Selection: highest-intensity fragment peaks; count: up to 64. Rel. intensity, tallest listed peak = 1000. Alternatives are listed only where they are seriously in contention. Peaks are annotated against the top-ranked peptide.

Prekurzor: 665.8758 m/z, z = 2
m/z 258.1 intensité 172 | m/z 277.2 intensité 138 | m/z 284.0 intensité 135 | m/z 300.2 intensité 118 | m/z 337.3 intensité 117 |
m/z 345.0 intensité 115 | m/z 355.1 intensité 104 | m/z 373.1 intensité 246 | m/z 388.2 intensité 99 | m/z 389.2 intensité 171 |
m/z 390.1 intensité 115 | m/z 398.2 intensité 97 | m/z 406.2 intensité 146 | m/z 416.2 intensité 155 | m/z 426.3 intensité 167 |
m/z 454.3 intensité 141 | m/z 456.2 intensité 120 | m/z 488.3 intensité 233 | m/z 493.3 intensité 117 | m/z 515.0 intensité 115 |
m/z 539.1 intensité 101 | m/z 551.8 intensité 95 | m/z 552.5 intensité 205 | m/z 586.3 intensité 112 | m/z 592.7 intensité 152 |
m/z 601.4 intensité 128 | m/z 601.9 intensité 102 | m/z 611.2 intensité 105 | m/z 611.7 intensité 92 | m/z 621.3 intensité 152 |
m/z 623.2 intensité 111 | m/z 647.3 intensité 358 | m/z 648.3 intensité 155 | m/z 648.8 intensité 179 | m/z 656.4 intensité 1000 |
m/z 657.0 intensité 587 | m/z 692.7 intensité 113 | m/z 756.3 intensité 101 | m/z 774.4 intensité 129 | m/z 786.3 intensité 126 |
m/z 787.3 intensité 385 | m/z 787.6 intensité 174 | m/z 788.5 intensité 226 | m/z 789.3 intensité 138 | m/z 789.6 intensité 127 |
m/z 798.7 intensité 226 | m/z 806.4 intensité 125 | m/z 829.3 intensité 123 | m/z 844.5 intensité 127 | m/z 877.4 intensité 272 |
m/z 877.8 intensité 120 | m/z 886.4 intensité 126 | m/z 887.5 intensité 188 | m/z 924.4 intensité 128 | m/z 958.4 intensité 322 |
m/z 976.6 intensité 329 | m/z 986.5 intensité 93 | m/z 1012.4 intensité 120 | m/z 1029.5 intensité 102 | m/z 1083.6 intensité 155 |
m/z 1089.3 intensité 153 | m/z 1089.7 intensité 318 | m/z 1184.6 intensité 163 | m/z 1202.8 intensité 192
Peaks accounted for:
337.3: b3-H2O
355.1: b3
373.1: y4-NH3
426.3: a4
454.3: b4
601.9: y12 2+
657.0: prec-H2O 2+
806.4: y8
877.4: y9
976.6: y10
1012.4: b10
1083.6: b11
1089.7: y11
1184.6: b12
1202.8: y12
Rank 1: KILVANNGMAATK - very strong
Modified residues: none
Mass error: -5.1 ppm
Bond coverage: 8 of 12
Residues whose order the peaks leave open: N6-A10

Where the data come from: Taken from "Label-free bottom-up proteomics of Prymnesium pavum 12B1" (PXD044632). Source species: Prymnesium parvum. Sample details: strain: 12B1; material: lyophilized cell pellet; extract: tryptic peptides (urea/SDS lysate). The proteins had been digested by trypsin. Instrument: Orbitrap Fusion (fragmentation by CID). Fragment tolerance: 0.5 m/z.